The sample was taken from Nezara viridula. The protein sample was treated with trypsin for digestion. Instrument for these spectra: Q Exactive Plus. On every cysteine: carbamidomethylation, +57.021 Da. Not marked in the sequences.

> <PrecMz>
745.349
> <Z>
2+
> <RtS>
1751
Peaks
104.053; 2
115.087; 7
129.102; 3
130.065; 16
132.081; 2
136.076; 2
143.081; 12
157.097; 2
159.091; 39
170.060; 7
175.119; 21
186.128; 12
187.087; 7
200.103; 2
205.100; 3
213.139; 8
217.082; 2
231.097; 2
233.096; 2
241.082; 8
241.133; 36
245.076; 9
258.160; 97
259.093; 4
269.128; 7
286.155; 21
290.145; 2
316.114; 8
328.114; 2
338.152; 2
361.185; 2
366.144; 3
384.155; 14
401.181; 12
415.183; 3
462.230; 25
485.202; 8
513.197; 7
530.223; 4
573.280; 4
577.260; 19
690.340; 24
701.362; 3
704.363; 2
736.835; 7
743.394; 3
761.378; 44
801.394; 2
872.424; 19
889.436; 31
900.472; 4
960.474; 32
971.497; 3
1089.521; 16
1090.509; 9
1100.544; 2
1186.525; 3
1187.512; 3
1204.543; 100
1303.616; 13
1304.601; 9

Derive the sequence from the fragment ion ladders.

The precursor m/z of 745.349 at charge 2+ translates to a neutral mass of 1488.683 Da.

With water plus a proton (19.018) as the starting point, the y ladder from the C-terminus reads:
y1 175.119: +156.101 = R
y2 290.145: +115.026 = D
y3 361.185: +71.040 = A
y4 462.230: +101.045 = T
y5 577.260: +115.030 = D
y6 690.340: +113.080 = L/I
y7 761.378: +71.038 = A
y8 889.436: +128.058 = Q
y9 960.474: +71.038 = A
y10 1089.521: +129.047 = E
y11 1204.543: +115.022 = D
y12 1303.616: +99.073 = V
Intact peptide (MH+) less the final y ion: 186.07 = W

b ladder, starting at 1.007 for a proton, read from the N-terminus:
b2 286.155: +285.148 = a gap consistent with E + R, or V + W
b3 401.181: +115.026 = D
b4 530.223: +129.042 = E

Matched peptide: WVDEAQALDTADR. Calculated mass: 1488.684 Da. Note that the steps do not separate L from I.

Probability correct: 0.99
Ions assigned: 159.09 is W immonium, 175.12 is y1+, 200.10 is internal-AQ, 217.08 is internal-DT, 245.08 is internal-DE, 258.16 is a2+, 286.16 is b2+, 290.15 is y2+, 316.11 is internal-DEA, 361.19 is y3+, 401.18 is b3+, 415.18 is internal-VDEA, 462.23 is y4+, 530.22 is b4+, 577.26 is y5+, 690.34 is y6+, 736.84 is precursor-NH3++, 761.38 is y7+, 889.44 is y8+, 960.47 is y9+, 1089.52 is y10+, 1186.53 is y11-H2O+, 1187.51 is y11-NH3+, 1204.54 is y11+, 1303.62 is y12+